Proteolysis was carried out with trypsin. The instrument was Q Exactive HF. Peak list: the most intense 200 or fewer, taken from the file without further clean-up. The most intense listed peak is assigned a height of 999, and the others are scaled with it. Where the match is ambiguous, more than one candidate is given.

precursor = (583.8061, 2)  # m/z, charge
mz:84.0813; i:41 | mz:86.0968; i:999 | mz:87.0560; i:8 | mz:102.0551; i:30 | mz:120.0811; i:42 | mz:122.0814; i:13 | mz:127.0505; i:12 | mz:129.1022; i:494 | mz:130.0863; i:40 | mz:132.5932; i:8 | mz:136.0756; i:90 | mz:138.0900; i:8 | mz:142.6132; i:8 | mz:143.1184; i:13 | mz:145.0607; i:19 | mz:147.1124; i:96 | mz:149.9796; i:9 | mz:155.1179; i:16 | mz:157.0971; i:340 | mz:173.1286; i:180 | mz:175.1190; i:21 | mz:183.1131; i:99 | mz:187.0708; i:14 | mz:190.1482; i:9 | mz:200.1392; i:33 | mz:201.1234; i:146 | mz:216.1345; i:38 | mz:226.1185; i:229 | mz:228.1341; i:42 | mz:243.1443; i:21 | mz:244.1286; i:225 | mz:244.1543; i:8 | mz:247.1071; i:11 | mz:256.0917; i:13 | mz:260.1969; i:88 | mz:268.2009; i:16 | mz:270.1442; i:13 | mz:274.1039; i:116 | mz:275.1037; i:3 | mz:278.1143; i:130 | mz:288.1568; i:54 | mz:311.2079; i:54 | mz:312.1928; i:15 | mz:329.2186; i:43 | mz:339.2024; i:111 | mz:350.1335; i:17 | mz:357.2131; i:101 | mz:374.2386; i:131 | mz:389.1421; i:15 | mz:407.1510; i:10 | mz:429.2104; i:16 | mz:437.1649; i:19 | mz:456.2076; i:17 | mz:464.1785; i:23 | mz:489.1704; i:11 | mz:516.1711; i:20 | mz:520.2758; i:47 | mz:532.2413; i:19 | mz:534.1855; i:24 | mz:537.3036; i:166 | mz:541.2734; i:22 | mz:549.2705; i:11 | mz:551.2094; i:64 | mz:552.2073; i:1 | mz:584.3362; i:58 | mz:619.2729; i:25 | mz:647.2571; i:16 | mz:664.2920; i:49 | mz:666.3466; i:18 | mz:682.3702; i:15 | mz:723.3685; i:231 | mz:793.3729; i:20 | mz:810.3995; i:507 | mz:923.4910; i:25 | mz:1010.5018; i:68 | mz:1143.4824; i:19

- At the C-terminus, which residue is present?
  It is lysine (K).

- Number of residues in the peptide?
  Its length is 10 residues.

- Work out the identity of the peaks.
  147.11 y1 +K | 260.20 y2 +L | 374.24 y3 +N | 537.30 y4 +Y | 666.35 y5 +E | 723.37 y6 +G | 810.40 y7 +S | 923.49 y8 +I | 157.10 b1 +(carb)-L | 244.13 b2 +S | 357.21 b3 +I | 793.37 b7 | 130.09 y1-NH3 | 520.28 y4-NH3 | 226.12 b2-H2O | 339.20 b3-H2O | 129.10 a1 | 216.13 a2 | 329.22 a3 | 127.05 int. SG-H2O | 145.06 int. SG | 173.13 int. SI-CO | 183.11 int. SI-H2O | 187.07 int. GE | 200.14 int. NL-CO | 201.12 int. SI | 228.13 int. NL | 256.09 int. SGE-H2O | 270.14 int. SIS-H2O | 274.10 int. SGE | 278.11 int. YN | 288.16 int. SIS | 350.13 int. GEY | 437.16 int. SGEY | 464.18 int. GEYN | 84.08 immonium K-NH3 | 86.10 immonium L/I | 87.06 immonium N | 102.06 immonium E | 136.08 immonium Y

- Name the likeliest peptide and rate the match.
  {"(carb)-LSISGEYNLK": "probable"}

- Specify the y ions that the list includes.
  y1, y2, y3, y4, y5, y6, y7 and y8.